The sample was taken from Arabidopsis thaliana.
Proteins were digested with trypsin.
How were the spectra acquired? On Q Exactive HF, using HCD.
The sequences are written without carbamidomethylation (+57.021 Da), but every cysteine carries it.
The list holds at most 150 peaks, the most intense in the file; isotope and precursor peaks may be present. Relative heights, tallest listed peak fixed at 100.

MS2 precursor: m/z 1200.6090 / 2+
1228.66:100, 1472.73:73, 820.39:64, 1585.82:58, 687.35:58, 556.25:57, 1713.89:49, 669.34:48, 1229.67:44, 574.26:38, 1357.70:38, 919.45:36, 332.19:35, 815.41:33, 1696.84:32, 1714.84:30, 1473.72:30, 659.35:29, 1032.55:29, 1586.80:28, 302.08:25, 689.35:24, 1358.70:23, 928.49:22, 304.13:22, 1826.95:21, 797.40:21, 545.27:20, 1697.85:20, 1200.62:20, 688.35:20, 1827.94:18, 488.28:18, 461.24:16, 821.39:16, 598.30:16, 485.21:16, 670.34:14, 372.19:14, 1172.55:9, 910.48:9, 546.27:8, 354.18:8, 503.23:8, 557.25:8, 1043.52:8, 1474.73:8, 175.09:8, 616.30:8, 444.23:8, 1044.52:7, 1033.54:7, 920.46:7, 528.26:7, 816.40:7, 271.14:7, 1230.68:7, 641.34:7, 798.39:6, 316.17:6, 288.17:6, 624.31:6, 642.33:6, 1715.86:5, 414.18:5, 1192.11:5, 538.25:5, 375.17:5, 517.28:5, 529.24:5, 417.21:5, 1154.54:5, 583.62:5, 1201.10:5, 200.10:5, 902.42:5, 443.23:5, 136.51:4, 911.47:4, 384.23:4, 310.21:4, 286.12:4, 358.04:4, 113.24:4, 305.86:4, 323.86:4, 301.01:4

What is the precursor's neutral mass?
Neutral mass = 2 × (m/z − 1.00728) = 2399.203 Da.

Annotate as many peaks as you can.
332.19 y3; 461.24 y4; 689.35 y6; 820.39 y7; 919.45 y8; 1032.55 y9; 1228.66 y11; 1357.70 y12; 1472.73 y13; 1585.82 y14; 1713.89 y15; 1826.95 y16; 200.10 b3; 271.14 b4; 372.19 b5; 574.26 b6; 687.35 b7; 815.41 b8; 928.49 b9; 1043.52 b10; 1172.55 b11; 443.23 y4-H2O; 902.42 y8-NH3; 1696.84 y15-NH3; 354.18 b5-H2O; 556.25 b6-H2O; 669.34 b7-H2O; 797.40 b8-H2O; 798.39 b8-NH3; 910.48 b9-H2O; 1154.54 b11-H2O; 546.27 a6; 659.35 a7; 1192.11 precursor-NH3^2+; 286.12 internal TW[+15.9949]-H2O; 288.17 internal W[+15.9949]I-CO; 304.13 internal TW[+15.9949]; 310.21 internal PVL; 316.17 internal W[+15.9949]I; 375.17 internal ATW[+15.9949]; 417.21 internal TW[+15.9949]I; 444.23 internal W[+15.9949]IQ; 545.27 internal TW[+15.9949]IQ; 557.25 b6-H2O isotope; 670.34 b7-H2O isotope; 688.35 b7 isotope; 816.40 b8 isotope; 821.39 y7 isotope; 1044.52 b10 isotope; 1229.67 y11 isotope; 1230.68 y11 2nd isotope; 1358.70 y12 isotope; 1697.85 y15-NH3 isotope; 1827.94 y16 isotope

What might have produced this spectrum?
AAGATW[+15.9949]IQLDEPVLVMDLEGQK
ID confidence: 0.90